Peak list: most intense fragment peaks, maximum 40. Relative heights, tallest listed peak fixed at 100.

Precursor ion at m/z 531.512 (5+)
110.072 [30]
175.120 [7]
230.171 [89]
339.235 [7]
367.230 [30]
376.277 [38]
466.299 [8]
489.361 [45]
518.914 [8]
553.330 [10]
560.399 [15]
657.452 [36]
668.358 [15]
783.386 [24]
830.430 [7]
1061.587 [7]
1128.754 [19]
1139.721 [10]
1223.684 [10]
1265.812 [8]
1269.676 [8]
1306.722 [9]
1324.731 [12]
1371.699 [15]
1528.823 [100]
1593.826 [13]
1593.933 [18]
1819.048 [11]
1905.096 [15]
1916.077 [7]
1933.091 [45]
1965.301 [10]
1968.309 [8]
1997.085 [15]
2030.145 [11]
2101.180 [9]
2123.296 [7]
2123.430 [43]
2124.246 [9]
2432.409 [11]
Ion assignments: 376.277 y1 +K(+229.16); 489.361 y2 +L; 560.399 y3 +A; 657.452 y4 +P; 1128.754 y6 +K(+229.16)N; 1265.812 y7 +H; 367.230 b1 +(+229.16)-H; 466.299 b2 +V; 553.330 b3 +S; 668.358 b4 +D; 783.386 b5 +D; 1997.085 b11; 2124.246 y13-CH4SO; 1223.684 b7-CH4SO; 1269.676 b7-H2O; 1324.731 b8-CH4SO; 1371.699 b8-NH3; 1819.048 b10-CH4SO; 1933.091 b11-CH4SO; 2030.145 b12-CH4SO; 2101.180 b13-CH4SO; 339.235 a1; 110.072 immonium H; 230.171 intact tag
Putative IDs:
* (+229.16)-HVSDDM(+15.99)K(+229.16)THK(+229.16)NPALK(+229.16) (confidence 0.99)
Mods: a TMT 6/10/11-plex tag on the N-terminus, oxidation on M6, a TMT 6/10/11-plex tag on K7, a TMT 6/10/11-plex tag on K10 and a TMT 6/10/11-plex tag on K15
Molecular formula: C105[13C]16H201N27[15N]4O32S
Explained intensity: 65%
Backbone bonds with an ion: 11 of 14
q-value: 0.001
Neutral mass: 2652.524 Da
Order not fixed by the main ion series: M6-T8, K10-N11

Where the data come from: Sampled organism(s): Homo sapiens. The digest was prepared with trypsin. Instrument: Q Exactive HF-X. Fragments with a clear isotope pattern were recalculated as singly charged ions.